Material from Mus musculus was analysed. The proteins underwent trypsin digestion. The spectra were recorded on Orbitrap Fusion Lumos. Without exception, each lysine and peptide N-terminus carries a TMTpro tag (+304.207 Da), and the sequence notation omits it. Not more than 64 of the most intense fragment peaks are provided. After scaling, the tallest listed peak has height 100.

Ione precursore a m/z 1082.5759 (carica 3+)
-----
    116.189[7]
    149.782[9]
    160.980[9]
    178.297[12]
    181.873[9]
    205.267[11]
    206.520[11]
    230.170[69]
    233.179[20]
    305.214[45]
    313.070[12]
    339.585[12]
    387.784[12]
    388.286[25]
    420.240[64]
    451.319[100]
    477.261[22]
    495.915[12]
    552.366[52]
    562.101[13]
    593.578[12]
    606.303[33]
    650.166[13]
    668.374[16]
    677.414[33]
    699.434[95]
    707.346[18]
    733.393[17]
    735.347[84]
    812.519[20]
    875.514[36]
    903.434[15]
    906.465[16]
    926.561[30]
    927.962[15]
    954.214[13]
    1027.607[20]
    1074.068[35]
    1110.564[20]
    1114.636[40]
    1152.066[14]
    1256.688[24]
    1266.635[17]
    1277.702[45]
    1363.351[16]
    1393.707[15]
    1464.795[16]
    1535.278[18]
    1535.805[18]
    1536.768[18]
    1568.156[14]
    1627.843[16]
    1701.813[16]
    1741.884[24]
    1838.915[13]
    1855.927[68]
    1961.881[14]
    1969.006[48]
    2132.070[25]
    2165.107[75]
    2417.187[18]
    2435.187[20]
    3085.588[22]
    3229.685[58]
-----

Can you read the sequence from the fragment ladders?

Neutral precursor mass: 3244.706 Da, from m/z 1082.5759 at charge 3+.

y ladder, read from the C-terminal end, beginning with water plus a proton (19.018):
y1 451.319: +432.301 = K(+304.21)
y2 552.366: +101.047 = T
y3 699.434: +147.068 = F
y4 812.519: +113.085 = L/I
y5 926.561: +114.042 = N
y6 1027.607: +101.046 = T
y7 1114.636: +87.029 = S
y8 1277.702: +163.066 = Y
From the last y ion to the intact peptide (MH+): 1968.01 = residues not identified by this step

b series (read from the N-terminus; start 1.007, a proton):
b1 420.240: +419.233 = D with the terminal +304.21
b2 477.261: +57.021 = G
b3 606.303: +129.042 = E
b4 735.347: +129.044 = E
b6 903.434: +168.087 = a gap that fits A + P (order open)
b 1627.843: +724.409 = residues not identified by this step
b 1741.884: +114.041 = N
b 1855.927: +114.043 = N
b 1969.006: +113.079 = L/I
b 2132.070: +163.064 = Y

Putting the steps together: DGEE{168.087}{724.409}NNLYSTNLFTK. This is not a full sequence. Leu and Ile weigh the same, so both are written L.

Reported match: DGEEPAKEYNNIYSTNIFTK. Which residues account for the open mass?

168.087 = PA (calculated 168.090)
724.409 = K[TMTpro]EY (calculated 724.408)
Total: 3244.707 Da calculated, 3244.706 Da from the precursor.

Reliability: confident
Assignments: y1 = 451.319, y2 = 552.366, y3 = 699.434, y4 = 812.519, y5 = 926.561, y6 = 1027.607, y7 = 1114.636, y8 = 1277.702, b1 = 420.240, b2 = 477.261, b3 = 606.303, b4 = 735.347, b6 = 903.434, b7++ = 668.374, b9 = 1627.843, b10 = 1741.884, b11 = 1855.927, b12 = 1969.006, b13 = 2132.070, b11-NH3 = 1838.915, b15-NH3++ = 1152.066, b16-NH3 = 2417.187, tag ion = 305.214